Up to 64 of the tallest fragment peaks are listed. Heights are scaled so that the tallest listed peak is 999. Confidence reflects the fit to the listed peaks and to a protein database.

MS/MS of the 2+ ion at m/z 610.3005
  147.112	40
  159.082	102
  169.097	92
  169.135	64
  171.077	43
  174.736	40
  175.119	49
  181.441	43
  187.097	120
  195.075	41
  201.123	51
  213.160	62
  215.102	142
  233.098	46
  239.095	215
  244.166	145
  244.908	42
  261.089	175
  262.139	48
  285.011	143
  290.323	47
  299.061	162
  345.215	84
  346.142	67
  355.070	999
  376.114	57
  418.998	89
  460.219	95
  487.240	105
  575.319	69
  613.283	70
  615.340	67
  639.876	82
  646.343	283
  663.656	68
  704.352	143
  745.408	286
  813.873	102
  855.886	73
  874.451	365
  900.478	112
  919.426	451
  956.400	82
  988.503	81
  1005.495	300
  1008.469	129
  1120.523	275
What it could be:
* VDMEVETATPK (99%)
Modified residues: none
Monoisotopic mass: 1218.5802 Da
Mass error: +5.1 ppm
Intensity explained: 31%
Protein: Protein EMBRYO DEFECTIVE 514 (EMB514, Q8L557)
Organism: Arabidopsis thaliana
Observed mass: 1218.586 Da
Annotation: 147.112 y1, 215.102 b2, 244.166 y2, 345.215 y3, 346.142 b3, 646.343 y6, 745.408 y7, 874.451 y8, 1005.495 y9, 1120.523 y10

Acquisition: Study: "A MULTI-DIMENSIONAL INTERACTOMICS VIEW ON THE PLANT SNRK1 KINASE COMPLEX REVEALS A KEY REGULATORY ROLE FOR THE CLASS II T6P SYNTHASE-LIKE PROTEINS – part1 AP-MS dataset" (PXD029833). Sample origin: Arabidopsis thaliana. Protein digestion was performed with trypsin.